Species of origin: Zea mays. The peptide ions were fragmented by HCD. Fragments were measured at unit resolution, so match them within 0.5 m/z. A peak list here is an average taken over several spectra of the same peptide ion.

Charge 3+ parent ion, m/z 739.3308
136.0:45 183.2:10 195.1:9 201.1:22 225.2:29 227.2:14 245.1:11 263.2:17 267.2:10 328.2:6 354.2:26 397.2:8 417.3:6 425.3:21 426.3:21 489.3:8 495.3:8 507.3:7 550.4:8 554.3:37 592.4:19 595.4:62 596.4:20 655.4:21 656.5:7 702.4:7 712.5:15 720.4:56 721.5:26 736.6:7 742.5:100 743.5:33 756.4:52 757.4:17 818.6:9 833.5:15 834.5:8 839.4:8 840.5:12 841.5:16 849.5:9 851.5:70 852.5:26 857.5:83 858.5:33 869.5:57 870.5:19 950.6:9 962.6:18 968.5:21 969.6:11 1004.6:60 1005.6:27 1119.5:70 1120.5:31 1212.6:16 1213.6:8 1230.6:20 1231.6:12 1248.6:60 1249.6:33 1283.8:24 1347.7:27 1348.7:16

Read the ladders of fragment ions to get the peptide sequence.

Precursor m/z 739.3308, charge 3+, neutral mass 2214.971 Da.

Take water plus a proton (19.018) as the start and read the y series from the C-terminus:
y? 595.4: +576.4 = residues left unassigned
y? 742.5: +147.1 = F
y? 857.5: +115.0 = D
y? 1004.6: +147.1 = F
y? 1119.5: +114.9 = D
y? 1248.6: +129.1 = E
y? 1347.7: +99.1 = V
From the end of the y ladder to the whole peptide (MH+): 868.3 = residues left unassigned

Start at 1.007 (a proton) and follow the b series from the N-terminus:
b2 225.2: +224.2 = tentatively H + S, order unknown
b3 354.2: +129.0 = E
b4 425.3: +71.1 = A
b5 554.3: +129.0 = E
b6 655.4: +101.1 = T
b7 756.4: +101.0 = T
b8 869.5: +113.1 = L/I
b9 968.5: +99.0 = V
b11 1212.6: +244.1 = tentatively D + E, or F + P, or L/I + M, or M(+15.99) + P, order unknown

Combined: {224.2}EAETTLVEDFDF{576.4}. These steps give only the mass of each gap. I and L are not distinguished.

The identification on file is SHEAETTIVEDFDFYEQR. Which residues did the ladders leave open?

Gap 224.2 -> SH (224.091)
Gap 576.4 -> YEQR (576.266)
Whole peptide: calculated 2214.971 Da, measured 2214.971.

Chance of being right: 99%
What each peak is:
mz,ion
136.0,imm. Y
225.2,b2
328.2,b6++
354.2,b3
397.2,a4
425.3,b4
554.3,b5
595.4,y4
596.4,y4 13C
655.4,b6
656.5,b6 13C
742.5,y5
743.5,y5 13C
756.4,b7
757.4,b7 13C
839.4,y6-H2O
840.5,y6-NH3
841.5,a8
851.5,b8-H2O
852.5,b8-H2O 13C
857.5,y6
858.5,y6 13C
869.5,b8
870.5,b8 13C
950.6,b9-H2O
968.5,b9
969.6,b9 13C
1004.6,y7
1005.6,y7 13C
1119.5,y8
1120.5,y8 13C
1212.6,b11
1213.6,b11 13C
1230.6,y9-H2O
1231.6,y9-H2O 13C
1248.6,y9
1249.6,y9 13C
1347.7,y10
1348.7,y10 13C